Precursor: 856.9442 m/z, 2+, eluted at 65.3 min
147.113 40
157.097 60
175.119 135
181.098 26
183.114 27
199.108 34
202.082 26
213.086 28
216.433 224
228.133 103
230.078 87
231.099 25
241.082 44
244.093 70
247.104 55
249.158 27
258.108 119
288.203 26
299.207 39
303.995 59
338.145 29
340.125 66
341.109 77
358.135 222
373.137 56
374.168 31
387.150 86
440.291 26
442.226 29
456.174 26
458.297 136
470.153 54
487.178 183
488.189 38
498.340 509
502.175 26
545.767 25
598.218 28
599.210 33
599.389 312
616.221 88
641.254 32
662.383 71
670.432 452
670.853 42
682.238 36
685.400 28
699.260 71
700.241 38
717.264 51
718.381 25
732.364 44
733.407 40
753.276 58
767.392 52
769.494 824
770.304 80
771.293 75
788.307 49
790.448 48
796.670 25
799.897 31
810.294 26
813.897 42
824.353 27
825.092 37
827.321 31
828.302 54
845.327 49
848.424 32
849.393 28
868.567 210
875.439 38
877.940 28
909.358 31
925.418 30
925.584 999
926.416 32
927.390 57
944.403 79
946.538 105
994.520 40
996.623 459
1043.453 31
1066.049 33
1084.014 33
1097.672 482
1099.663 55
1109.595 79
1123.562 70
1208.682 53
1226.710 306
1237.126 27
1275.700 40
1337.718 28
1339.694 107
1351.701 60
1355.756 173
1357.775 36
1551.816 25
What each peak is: 175.119 y1 | 288.203 y2 | 498.340 y4 | 599.389 y5 | 670.432 y6 | 769.494 y7 | 868.567 y8 | 925.584 y9 | 996.623 y10 | 1097.672 y11 | 1226.710 y12 | 1355.756 y13 | 230.078 b2 | 358.135 b3 | 487.178 b4 | 616.221 b5 | 717.264 b6 | 788.307 b7 | 845.327 b8 | 944.403 b9 | 733.407 y14-H2O++ | 340.125 b3-H2O | 341.109 b3-NH3 | 470.153 b4-NH3 | 598.218 b5-H2O | 699.260 b6-H2O | 700.241 b6-NH3 | 770.304 b7-H2O | 827.321 b8-H2O | 828.302 b8-NH3 | 202.082 a2 | 848.424 parent-NH3++ | 157.097 internal GV | 181.098 internal TP-H2O | 199.108 internal TP | 213.086 internal ET-H2O | 228.133 internal AGV | 231.099 internal ET | 244.093 internal DQ | 258.108 internal QE | 373.137 internal DQE | 387.150 internal QEE | 502.175 internal DQEE
Shortlist:
1) NDQEETAGVVATPLIR (confidence 99%)
Modified residues: none; Intensity explained: 72%; Bond coverage: 13 of 15; From protein: BoLa class II histocompatibility antigen, DQB*0101 beta chain (BoLA-DQB, Q9TVC8); Observed mass: 1711.874 Da

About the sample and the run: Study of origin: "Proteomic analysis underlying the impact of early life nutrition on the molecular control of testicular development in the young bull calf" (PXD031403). The sample was taken from Bos taurus. The sample: material: testes parenchyma. Peptides were produced with trypsin as the protease. Peptides were fragmented with HCD and the spectra were recorded on Q Exactive.